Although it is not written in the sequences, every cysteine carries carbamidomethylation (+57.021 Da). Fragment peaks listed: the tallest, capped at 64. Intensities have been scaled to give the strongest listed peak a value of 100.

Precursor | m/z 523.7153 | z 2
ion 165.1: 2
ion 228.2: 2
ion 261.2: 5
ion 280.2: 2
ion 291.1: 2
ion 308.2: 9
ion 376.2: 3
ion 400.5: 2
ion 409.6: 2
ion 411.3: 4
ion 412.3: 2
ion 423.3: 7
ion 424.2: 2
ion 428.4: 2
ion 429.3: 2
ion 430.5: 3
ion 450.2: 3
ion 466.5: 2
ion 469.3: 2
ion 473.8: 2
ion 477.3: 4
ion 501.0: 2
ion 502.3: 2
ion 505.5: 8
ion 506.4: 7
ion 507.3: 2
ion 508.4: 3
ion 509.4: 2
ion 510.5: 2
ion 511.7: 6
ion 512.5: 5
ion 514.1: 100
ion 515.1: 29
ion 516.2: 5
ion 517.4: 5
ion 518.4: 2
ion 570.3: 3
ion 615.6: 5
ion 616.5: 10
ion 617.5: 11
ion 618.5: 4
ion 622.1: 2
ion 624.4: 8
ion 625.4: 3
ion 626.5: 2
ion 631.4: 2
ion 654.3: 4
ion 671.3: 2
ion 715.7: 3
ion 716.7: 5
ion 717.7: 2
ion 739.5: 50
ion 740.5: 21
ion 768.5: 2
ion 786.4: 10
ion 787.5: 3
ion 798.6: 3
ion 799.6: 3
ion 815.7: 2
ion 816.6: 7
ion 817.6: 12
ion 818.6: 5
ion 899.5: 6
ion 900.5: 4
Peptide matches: {"FCDFTDNK": "99%"}
Modifications: only the fixed ones
Intensity explained: 31%
Bond coverage: 6 of 7
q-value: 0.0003
Measured neutral mass: 1045.416 Da
Stretches of unproven order: N7-K8
Ions assigned: 261.2 -> y2; 280.2 -> a2; 308.2 -> b2; 376.2 -> y3; 423.3 -> b3; 424.2 -> b3 isotope; 477.3 -> y4; 570.3 -> b4; 624.4 -> y5; 625.4 -> y5 isotope; 671.3 -> b5; 739.5 -> y6; 740.5 -> y6 isotope; 786.4 -> b6; 787.5 -> b6 isotope; 899.5 -> y7

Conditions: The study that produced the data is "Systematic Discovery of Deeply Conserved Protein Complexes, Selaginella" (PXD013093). Taxon: Selaginella moellendorffii. Recorded for this sample: run type: fraction series; material: green tissue; extract: native protein extract, size exclusion chromatography; fraction: SEC fraction 30. The protein sample was treated with trypsin for digestion. Measurements were performed with Orbitrap Fusion Lumos as the instrument. Expect fragment mass errors of up to 0.5 m/z.